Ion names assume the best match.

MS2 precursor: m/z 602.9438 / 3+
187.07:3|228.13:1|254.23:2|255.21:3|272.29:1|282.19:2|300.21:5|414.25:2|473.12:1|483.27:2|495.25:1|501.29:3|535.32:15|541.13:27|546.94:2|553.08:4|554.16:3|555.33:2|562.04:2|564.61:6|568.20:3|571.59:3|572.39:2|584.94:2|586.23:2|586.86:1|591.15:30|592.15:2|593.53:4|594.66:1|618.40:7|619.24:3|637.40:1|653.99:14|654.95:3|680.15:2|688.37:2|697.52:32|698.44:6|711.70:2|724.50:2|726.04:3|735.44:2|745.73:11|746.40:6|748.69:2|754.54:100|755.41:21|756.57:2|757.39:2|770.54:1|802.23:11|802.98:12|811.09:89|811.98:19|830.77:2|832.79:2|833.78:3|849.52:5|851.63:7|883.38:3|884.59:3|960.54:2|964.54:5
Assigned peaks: y9++ = 553.08, y11++ = 653.99, y12++ = 697.52, y13++ = 754.54, y14++ = 811.09, y14+++ = 541.13, b2 = 187.07, b3 = 300.21, b5 = 501.29, b3-H2O = 282.19, b5-H2O = 483.27, y14-H2O+++ or y14-NH3+++ = 535.32, y13-H2O++ or y13-NH3++ = 745.73, y14-H2O++ or y14-NH3++ = 802.23
Candidates:
1. DALNSAMDEELARDEK | secure
Modified residues: none; Elemental formula: C72H119N21O31S; Calculated mass: 1805.8102 Da; Error: -0.3 ppm

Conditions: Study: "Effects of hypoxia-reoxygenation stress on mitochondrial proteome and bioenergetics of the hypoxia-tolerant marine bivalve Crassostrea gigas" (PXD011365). The sample originates from Magallana gigas. Conditions of this sample: material: gill mitochondria; extract: phosphoprotein-enriched mitochondrial proteins. Digestion: trypsin. Fragment m/z values are accurate only to about 0.5.